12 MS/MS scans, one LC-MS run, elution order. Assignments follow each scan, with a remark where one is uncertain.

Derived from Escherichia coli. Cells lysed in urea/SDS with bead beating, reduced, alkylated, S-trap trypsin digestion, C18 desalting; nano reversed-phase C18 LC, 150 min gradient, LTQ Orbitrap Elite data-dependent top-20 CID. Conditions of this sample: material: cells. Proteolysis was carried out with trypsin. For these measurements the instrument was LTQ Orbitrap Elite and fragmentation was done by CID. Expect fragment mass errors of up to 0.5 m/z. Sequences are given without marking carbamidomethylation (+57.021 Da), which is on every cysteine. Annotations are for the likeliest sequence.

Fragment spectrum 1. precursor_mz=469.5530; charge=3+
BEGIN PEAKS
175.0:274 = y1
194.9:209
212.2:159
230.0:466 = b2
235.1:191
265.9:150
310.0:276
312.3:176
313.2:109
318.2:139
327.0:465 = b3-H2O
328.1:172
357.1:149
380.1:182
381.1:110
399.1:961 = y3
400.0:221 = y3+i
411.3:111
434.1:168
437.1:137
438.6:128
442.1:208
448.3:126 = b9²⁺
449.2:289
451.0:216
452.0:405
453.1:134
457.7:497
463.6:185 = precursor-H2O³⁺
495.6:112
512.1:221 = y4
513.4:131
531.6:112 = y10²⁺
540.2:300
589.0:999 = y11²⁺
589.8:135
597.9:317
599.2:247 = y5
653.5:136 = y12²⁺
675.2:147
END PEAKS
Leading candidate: TQDATHGN(-17.03)SLSHR [0.55]; alternatively TQ(-17.03)DATHGNSLSHR [0.10]
The doubt is over which residue is modified.

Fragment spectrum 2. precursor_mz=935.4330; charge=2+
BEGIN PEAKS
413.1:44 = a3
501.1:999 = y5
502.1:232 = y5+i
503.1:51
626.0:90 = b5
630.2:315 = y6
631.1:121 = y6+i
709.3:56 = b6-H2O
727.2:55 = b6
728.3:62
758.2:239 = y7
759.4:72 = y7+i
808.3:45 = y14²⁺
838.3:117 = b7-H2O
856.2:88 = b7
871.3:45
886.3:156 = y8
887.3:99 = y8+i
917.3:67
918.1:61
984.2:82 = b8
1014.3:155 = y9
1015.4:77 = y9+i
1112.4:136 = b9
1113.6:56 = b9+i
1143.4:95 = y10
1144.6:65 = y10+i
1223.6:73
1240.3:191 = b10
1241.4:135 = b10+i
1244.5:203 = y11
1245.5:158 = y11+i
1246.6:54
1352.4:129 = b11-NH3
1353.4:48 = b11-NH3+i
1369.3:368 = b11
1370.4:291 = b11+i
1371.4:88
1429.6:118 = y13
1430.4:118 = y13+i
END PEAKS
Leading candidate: (+26.02)-NNWGQTEQQQEPSAAR [0.85]
Mods: an acetaldehyde adduct on the N-terminus
Order not fixed by the main ion series: N1-N2, G4-Q5, P12-R16

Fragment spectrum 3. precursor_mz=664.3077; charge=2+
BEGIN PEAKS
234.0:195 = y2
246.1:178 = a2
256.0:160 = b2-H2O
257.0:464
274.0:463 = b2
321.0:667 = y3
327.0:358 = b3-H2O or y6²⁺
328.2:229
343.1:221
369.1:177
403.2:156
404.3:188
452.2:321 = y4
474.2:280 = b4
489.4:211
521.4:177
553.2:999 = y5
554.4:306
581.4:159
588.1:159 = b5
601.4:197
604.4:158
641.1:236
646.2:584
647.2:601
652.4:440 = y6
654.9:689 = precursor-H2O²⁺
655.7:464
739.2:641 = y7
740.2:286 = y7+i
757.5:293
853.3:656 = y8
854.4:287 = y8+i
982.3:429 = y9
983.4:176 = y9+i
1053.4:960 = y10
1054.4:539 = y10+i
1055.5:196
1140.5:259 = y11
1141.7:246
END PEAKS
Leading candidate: WSAENSVTMSSK isolated at M+1 [0.99]
Mods: none
Order not fixed by the main ion series: S11-K12

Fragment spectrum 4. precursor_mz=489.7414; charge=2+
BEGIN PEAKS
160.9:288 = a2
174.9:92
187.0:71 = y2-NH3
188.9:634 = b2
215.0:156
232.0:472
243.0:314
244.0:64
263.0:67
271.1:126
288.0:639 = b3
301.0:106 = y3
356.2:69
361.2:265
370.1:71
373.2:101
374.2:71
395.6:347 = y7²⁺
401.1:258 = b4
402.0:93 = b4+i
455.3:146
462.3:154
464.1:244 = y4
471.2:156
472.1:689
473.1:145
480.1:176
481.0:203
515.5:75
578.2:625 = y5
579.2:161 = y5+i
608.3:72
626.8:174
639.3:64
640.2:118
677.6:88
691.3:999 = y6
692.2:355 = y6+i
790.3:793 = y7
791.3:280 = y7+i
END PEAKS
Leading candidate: GMVLNYN(-17.03)GK [0.55]; alternatively GMVLN(-17.03)YNGK [0.15]
The doubt is over which residue is modified.

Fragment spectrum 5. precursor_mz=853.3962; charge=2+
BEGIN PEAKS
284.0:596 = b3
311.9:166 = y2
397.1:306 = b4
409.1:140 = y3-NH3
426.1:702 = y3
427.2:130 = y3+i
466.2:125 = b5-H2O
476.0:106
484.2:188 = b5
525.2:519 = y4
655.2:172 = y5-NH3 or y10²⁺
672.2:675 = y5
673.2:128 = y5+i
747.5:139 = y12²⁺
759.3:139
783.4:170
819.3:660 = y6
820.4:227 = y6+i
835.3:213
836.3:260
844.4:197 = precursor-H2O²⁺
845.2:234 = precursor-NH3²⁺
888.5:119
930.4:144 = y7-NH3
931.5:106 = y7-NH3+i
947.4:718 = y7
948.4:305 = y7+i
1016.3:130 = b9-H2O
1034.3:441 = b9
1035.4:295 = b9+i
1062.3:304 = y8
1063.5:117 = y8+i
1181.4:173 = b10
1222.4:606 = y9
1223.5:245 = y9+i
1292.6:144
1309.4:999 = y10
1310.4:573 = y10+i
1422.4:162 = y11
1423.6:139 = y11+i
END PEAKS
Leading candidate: (+26.02)-DAALSCDQFFVNHR [0.90]
Mods: an acetaldehyde adduct on the N-terminus
Order not fixed by the main ion series: D1-A2, H13-R14

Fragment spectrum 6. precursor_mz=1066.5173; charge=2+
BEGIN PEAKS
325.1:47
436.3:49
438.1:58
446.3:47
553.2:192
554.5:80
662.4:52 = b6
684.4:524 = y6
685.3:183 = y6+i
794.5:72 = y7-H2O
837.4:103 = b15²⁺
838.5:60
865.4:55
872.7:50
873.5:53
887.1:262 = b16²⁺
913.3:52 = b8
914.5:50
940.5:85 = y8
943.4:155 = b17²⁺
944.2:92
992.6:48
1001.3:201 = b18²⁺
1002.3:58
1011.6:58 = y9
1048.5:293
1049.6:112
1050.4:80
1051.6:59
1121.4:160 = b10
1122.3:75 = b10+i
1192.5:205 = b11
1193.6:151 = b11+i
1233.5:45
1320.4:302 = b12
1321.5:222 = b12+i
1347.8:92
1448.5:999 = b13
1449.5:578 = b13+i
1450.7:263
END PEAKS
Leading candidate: (+27.99)-VYAGNEHNHAAQQPQVLDI [0.80]

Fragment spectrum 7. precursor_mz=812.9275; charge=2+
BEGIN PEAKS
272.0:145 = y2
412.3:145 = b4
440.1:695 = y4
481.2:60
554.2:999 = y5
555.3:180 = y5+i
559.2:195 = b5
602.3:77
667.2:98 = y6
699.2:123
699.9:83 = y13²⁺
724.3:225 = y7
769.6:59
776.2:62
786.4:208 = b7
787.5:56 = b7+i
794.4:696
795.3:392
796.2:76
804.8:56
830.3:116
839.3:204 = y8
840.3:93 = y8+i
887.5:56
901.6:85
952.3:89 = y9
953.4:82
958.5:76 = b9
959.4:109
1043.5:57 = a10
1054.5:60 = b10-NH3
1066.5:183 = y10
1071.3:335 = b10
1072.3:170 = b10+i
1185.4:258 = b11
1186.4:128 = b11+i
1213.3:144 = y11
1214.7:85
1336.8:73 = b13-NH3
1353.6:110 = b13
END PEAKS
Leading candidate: (+26.02)-SLGQFNLDGINPAPR [0.90]
Mods: an acetaldehyde adduct on the N-terminus
Order not fixed by the main ion series: S1-L2, G3-Q4, P12-A13, P14-R15

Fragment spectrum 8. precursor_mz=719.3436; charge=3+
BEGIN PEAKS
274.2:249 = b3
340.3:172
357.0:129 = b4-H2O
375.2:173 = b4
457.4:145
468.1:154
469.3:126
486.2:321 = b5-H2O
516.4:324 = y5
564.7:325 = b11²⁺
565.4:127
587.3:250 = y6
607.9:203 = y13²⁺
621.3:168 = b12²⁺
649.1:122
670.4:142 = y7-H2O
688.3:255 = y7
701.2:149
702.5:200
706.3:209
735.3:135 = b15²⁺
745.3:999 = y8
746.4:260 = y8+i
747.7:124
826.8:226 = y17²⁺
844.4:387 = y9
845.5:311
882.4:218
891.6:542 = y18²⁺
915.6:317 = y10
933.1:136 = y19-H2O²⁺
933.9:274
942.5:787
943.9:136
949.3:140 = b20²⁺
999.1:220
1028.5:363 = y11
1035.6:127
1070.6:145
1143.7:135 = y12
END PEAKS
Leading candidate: SGETEDATIADLAVGTAAGQIK and a calcium ion in place of two protons (+37.947 Da), position not fixed by the fragments [0.90]

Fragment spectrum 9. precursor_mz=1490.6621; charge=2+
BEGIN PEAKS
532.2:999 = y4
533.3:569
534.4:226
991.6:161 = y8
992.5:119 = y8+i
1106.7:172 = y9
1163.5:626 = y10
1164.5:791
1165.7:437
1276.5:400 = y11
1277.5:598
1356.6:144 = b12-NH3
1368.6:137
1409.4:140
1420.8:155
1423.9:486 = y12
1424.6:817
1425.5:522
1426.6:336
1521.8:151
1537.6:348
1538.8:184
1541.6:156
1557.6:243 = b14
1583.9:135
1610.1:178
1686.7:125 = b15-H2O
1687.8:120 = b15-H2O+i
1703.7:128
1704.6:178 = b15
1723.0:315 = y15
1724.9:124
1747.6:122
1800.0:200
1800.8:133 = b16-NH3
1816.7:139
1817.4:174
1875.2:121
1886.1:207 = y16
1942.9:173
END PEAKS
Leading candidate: SCDMTQVSADYN(+0.98)ALFIGDECAVPPYR [0.75]; alternatively SCDMTQVSADYNALFIGDECAVPPYR isolated at M+1 [0.10]
A deamidated peptide is hard to tell from a heavier isotope of the unmodified one.

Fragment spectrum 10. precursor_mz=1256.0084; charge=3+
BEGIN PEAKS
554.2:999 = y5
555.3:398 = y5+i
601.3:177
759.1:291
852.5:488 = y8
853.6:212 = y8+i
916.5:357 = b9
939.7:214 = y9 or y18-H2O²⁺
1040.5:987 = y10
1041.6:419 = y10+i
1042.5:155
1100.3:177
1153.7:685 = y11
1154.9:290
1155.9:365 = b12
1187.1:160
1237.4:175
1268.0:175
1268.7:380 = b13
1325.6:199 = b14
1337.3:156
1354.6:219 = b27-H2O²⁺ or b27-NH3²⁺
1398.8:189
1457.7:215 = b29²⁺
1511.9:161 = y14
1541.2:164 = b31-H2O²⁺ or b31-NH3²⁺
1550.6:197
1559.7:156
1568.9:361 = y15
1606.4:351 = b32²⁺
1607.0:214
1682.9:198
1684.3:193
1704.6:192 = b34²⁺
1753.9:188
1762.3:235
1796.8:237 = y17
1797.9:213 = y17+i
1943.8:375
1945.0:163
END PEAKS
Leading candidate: SKTIATENAPAAIGPYVQGVDLGNMIITSGQIPVNPK isolated at M+1 [0.85]
Mods: none
Order not fixed by the main ion series: S1-A9, P10-A12, P15-V20, D21-L22, N24-I26, T28-S29, G30-I32, P33-V34, N35-K37

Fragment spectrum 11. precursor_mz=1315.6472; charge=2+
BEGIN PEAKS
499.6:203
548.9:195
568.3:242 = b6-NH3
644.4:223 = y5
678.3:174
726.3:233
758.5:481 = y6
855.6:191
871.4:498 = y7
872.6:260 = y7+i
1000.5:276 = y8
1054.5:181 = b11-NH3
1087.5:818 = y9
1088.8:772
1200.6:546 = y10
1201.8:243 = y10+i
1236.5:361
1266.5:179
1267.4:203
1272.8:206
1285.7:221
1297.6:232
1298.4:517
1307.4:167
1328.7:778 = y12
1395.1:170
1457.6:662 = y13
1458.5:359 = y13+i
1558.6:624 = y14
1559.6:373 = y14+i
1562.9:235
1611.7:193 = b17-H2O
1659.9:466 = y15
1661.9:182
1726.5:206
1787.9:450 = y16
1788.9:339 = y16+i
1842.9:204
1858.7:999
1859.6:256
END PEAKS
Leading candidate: NANDGISVAQTTEGALSEINNNLQR isolated at M+1 [0.40]; alternatively NAN(+0.98)DGISVAQTTEGALSEINNNLQR [0.25]; alternatively N(+0.98)ANDGISVAQTTEGALSEINNNLQR [0.15]

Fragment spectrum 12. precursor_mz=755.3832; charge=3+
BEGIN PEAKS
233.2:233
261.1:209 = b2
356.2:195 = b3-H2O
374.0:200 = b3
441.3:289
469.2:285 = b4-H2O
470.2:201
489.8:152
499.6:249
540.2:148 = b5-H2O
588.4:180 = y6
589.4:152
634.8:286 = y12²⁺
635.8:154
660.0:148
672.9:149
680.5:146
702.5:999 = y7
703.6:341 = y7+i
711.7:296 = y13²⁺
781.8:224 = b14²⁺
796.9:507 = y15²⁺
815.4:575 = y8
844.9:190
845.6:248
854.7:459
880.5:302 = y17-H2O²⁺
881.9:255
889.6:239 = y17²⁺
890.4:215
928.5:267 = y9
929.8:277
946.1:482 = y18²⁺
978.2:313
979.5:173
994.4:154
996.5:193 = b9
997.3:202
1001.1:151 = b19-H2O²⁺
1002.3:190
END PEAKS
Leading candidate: EMLIADGIDPNELLNSLAAVK and a potassium ion in place of a proton (+37.956 Da), position not fixed by the fragments [0.90]